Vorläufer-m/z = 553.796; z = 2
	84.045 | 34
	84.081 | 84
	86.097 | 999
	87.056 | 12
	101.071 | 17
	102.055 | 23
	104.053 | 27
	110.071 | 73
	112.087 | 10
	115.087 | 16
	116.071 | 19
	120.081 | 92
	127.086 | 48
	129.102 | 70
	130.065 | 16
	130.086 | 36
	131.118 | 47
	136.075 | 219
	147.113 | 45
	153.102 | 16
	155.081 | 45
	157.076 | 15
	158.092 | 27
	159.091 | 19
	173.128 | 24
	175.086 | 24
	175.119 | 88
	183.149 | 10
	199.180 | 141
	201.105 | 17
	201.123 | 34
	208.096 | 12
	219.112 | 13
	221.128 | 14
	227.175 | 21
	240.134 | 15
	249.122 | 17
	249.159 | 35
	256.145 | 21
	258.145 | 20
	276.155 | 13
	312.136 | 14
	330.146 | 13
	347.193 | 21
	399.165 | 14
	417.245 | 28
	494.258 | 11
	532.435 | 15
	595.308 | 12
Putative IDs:
1. LLGPMTFAEK, 99%
Chemical formula: C51H83N11O14S
Protein match: Solute carrier family 13 member 2 (SLC13A2, Q13183)
Position in protein: 321-330
Taxon: Homo sapiens
Precursor neutral mass: 1105.577 Da
Order taken from the database: G3-M5
Fragment assignments: 84.045 imm. E-H2O, 84.081 imm. K-NH3, 86.097 imm. L/I, 102.055 imm. E, 104.053 imm. M, 120.081 imm. F, 127.086 internal GP-CO, 129.102 y(1)-H2O, 130.086 y(1)-NH3, 147.113 y(1), 155.081 internal GP, 199.180 a(2), 219.112 internal FA, 221.128 internal TF-CO, 227.175 b(2), 249.122 internal TF, 258.145 y(2)-H2O, 276.155 y(2), 312.136 internal PMT-H2O, 330.146 internal PMT, 347.193 y(3), 494.258 y(4), 595.308 y(5)

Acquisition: The sample material stems from Homo sapiens. Conditions of this sample: material: urinary exosomes. enzyme=trypsin. Fragmentation was done with HCD.